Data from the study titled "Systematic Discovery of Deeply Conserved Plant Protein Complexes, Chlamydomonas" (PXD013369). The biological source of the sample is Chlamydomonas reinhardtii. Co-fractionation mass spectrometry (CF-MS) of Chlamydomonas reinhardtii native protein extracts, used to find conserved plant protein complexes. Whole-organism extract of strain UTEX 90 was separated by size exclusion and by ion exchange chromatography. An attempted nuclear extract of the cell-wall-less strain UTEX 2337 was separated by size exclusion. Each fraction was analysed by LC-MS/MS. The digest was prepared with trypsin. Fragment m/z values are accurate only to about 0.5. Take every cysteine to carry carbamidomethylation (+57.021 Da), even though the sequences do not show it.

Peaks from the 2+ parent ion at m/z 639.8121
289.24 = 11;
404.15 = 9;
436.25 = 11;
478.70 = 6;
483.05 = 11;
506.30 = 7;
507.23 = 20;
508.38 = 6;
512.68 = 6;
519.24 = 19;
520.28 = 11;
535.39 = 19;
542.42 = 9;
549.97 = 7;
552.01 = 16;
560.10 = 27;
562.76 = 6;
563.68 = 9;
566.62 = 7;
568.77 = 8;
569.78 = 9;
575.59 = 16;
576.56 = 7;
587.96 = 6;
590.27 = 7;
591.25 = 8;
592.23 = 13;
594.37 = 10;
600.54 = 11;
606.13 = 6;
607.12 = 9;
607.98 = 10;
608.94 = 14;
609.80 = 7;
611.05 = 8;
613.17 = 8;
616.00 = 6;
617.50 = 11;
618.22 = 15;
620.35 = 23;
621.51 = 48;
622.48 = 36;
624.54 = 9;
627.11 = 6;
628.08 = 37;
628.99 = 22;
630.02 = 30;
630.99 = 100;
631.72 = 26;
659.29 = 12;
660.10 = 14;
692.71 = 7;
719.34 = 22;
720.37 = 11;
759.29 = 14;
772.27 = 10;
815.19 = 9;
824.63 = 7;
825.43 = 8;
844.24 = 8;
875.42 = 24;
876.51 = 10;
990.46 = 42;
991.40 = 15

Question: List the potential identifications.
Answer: CKDGVVLACEK 99%

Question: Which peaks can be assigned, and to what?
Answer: 436.25 is y3 | 507.23 is y4 | 620.35 is y5 | 719.34 is y6 | 875.42 is y8 | 990.46 is y9 | 289.24 is b2 | 404.15 is b3 | 659.29 is b6 | 772.27 is b7 | 825.43 is b8-H2O | 560.10 is b5 or y10²⁺ | 630.99 is precursor-H2O²⁺ | 508.38 is y4+i | 720.37 is y6+i | 876.51 is y8+i | 991.40 is y9+i

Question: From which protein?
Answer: Proteasome subunit alpha type-3 (CHLRE_14g619550v5, A8HP17), residues 42 to 52.

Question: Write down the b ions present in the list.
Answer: b2, b3, b6 and b7.

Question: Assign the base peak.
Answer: At m/z 630.99 the ion is precursor-H2O²⁺, which denotes the whole peptide after loss of water.

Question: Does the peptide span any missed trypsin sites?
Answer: Uncut after K2; total 1.